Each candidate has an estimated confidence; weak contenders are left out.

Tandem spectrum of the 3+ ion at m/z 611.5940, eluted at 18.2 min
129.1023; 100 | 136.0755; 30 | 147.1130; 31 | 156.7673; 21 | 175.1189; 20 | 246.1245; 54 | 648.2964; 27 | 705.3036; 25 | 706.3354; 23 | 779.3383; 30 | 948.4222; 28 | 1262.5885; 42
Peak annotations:
129.10: y1-H2O
147.11: y1
779.34: b6
648.30: b5
705.30: y6
Call: KQEDFMTTM[+15.9949]DANEEK - strong; else KQEDFM[+15.9949]TTMDANEEK - very weak
The site of the modification is ambiguous.
Modified residues: oxidation on M9; Chemical formula: C74H117N19O31S2; Theoretical neutral mass: 1831.7604 Da; Bond coverage: 4 of 14

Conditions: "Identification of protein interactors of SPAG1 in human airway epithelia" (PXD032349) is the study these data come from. Biological source: Homo sapiens. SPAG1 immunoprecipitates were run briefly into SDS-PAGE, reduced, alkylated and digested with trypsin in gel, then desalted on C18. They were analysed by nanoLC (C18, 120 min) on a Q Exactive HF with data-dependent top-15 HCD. The peptides come from proteins digested with trypsin. Note that the data were acquired on Q Exactive HF with HCD fragmentation.